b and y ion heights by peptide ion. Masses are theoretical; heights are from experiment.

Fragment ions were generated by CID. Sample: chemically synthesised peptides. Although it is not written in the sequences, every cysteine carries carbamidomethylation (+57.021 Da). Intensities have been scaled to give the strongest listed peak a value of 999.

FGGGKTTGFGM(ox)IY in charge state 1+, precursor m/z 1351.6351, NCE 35
442.201 4 y3
447.235 68 b5
499.222 6 y4
548.283 85 b6
646.291 9 y5
649.330 273 b7
703.312 28 y6
706.352 189 b8
804.360 103 y7
853.420 574 b9
905.407 116 y8
910.442 208 b10
1033.502 57 y9
1057.477 263 b11
1090.524 103 y10
1147.545 216 y11
1170.561 999 b12
1204.567 44 y12

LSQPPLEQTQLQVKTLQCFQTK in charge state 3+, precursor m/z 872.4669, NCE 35
248.160 4 y2
329.182 189 b3
342.163 15 y5^2
376.219 10 y3
406.192 21 y6^2
426.235 89 b4
513.258 53 y8^2
523.287 82 y4
577.305 133 y9^2
626.840 144 y10^2
636.372 111 b6
683.318 172 y5
690.869 166 y11^2
747.411 156 y12^2
765.414 153 b7
811.377 222 y6
811.440 222 y13^2
846.470 77 b15^2
861.964 360 y14^2
893.473 80 b8
903.012 75 b16^2
924.461 46 y7
925.993 999 y15^2
967.041 8 b17^2
990.515 705 y16^2
994.520 27 b9
1025.508 67 y8
1047.057 4 y17^2
1122.579 24 b10
1153.603 315 y9
1184.620 100 b20^2
1208.139 110 y20^2
1235.144 104 b21^2
1235.663 120 b11
1251.655 138 y21^2
1252.672 59 y10
1363.722 35 b12
1380.730 35 y11
1462.790 27 b13
1493.814 16 y12
1590.885 6 b14
1621.873 5 y13
1933.075 21 b17

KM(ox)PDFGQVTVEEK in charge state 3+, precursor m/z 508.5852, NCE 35
147.113 28 y1
187.099 13 b3^2
203.103 11 y3^2
276.138 116 b2
276.155 116 y2
303.161 86 y5^2
318.147 21 b5^2
346.657 65 b6^2
352.695 218 y6^2
373.190 26 b3
405.198 70 y3
410.687 400 b7^2
416.724 217 y7^2
445.235 61 y8^2
460.221 999 b8^2
488.217 117 b4
504.266 55 y4
518.769 48 y9^2
560.279 102 b10^2
576.283 30 y10^2
605.314 779 y5
624.800 116 b11^2
624.809 116 y11^2
635.286 63 b5
689.321 116 b12^2
692.307 97 b6
698.327 67 y12^2
704.383 403 y6
820.366 246 b7
832.441 61 y7
889.463 11 y8
919.434 56 b8
1036.531 4 y9
1248.593 2 b11
1248.611 2 y11

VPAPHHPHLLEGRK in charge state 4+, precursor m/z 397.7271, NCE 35
147.113 2 y1
152.111 1 y2^2
163.764 1 y4^3
180.621 6 y3^2
197.128 13 b2
201.459 2 y5^3
239.154 1 y6^3
245.143 2 y4^2
251.642 2 b5^2
268.166 11 b3
301.685 5 y5^2
317.191 21 y8^3
320.172 25 b6^2
329.515 6 b9^3
358.227 17 y6^2
360.235 6 y3
362.877 48 y9^3
367.210 4 b10^3
368.698 5 b7^2
408.563 41 y10^3
410.224 3 b11^3
426.756 3 y7^2
429.232 2 b12^3
437.228 6 b8^2
440.914 98 y11^3
464.593 163 y12^3
475.283 68 y8^2
481.265 4 b13^3
489.278 19 y4
493.770 18 b9^2
496.944 999 y13^3
502.277 12 b5
543.812 8 y9^2
550.312 2 b10^2
602.362 5 y5
614.833 10 b11^2
639.336 5 b6
660.868 72 y11^2
696.386 2 y12^2
715.446 3 y6
721.394 1 b13^2
736.389 1 b7
852.505 1 y7
949.558 1 y8

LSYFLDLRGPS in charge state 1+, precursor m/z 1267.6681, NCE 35
364.187 2 b3
416.225 21 y4
511.255 80 b4
529.309 999 y5
624.339 15 b5
644.336 37 y6
739.366 46 b6
757.420 11 y7
852.450 34 b7
904.489 37 y8
1008.551 680 b8
1065.573 142 b9
1067.552 92 y9
1154.584 22 y10
1162.625 100 b10

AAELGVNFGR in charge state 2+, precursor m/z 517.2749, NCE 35
143.081 1 b2
175.119 18 y1
232.140 58 y2
272.124 200 b3
296.664 6 y5^2
325.174 11 y6^2
379.209 108 y3
381.716 62 y7^2
385.208 285 b4
442.230 153 b5
446.238 225 y8^2
481.756 67 y9^2
493.252 436 y4
541.298 183 b6
592.320 263 y5
649.342 999 y6
655.341 66 b7
762.426 301 y7
802.409 46 b8
859.431 14 b9
891.468 72 y8
962.505 1 y9

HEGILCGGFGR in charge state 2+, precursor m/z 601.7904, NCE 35
175.119 11 y1
232.140 13 y2
247.130 6 y5^2
267.109 296 b2
324.130 48 b3
327.145 7 y6^2
379.209 15 y3
383.687 15 y7^2
384.179 15 b7^2
412.690 12 b8^2
436.230 31 y4
437.214 201 b4
440.229 5 y8^2
493.252 124 y5
514.735 10 b10^2
533.261 30 y10^2
550.298 123 b5
653.282 225 y6
710.329 61 b6
766.366 450 y7
767.350 130 b7
824.372 22 b8
879.451 70 y8
936.472 999 y9
971.440 24 b9
1028.462 19 b10
1065.515 288 y10

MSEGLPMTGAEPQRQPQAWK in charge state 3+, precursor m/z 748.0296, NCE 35
219.080 3 b2
315.174 3 y5^2
333.192 2 y2
348.122 11 b3
379.203 3 y6^2
404.229 3 y3
405.144 10 b4
457.254 4 y7^2
518.228 78 b5
521.283 1 y8^2
532.288 1 y4
569.809 22 y9^2
615.281 7 b6
629.341 3 y5
634.331 9 y10^2
669.849 12 y11^2
698.360 21 y12^2
757.399 3 y6
807.374 3 b15^2
814.404 6 y14^2
847.369 4 b8
855.901 1 b16^2
862.930 999 y15^2
913.500 3 y7
919.930 28 b17^2
947.983 128 y17^2
955.448 4 b18^2
1041.559 1 y8
1048.488 7 b19^2
1056.021 77 y19^2
1104.470 3 b11
1138.612 4 y9
1201.523 1 b12
1267.654 1 y10
1329.581 1 b13
1338.691 1 y11
1613.741 1 b15

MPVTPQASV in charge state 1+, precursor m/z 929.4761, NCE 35
328.169 8 b3
404.214 16 y4
429.217 66 b4
501.267 999 y5
526.269 6 b5
602.314 327 y6
654.328 105 b6
701.383 14 y7
725.365 335 b7
798.436 78 y8
812.397 281 b8

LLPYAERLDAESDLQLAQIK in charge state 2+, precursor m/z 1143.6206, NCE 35
388.255 43 y3
459.293 127 y4
487.292 3 b4
558.329 15 b5
571.814 18 b10^2
572.377 116 y5
608.333 21 y11^2
687.371 30 b6
700.435 107 y6
722.388 13 y13^2
737.365 118 b13^2
793.907 61 b14^2
800.439 102 y14^2
813.519 452 y7
843.472 135 b7
857.936 124 b15^2
914.478 194 b16^2
928.546 708 y8
949.997 124 b17^2
956.556 154 b8
982.010 13 y17^2
1014.026 97 b18^2
1015.578 274 y9
1030.537 721 y18^2
1070.568 155 b19^2
1071.583 999 b9
1087.079 84 y19^2
1142.620 3 b10
1144.621 3 y10
1215.658 647 y11
1271.663 353 b11
1330.685 120 y12
1358.695 118 b12
1443.769 51 y13
1473.722 718 b13
1586.806 240 b14
1599.870 56 y14
1714.865 221 b15
1728.913 21 y15
1799.950 59 y16
1827.949 179 b16
1898.986 241 b17
1963.013 20 y17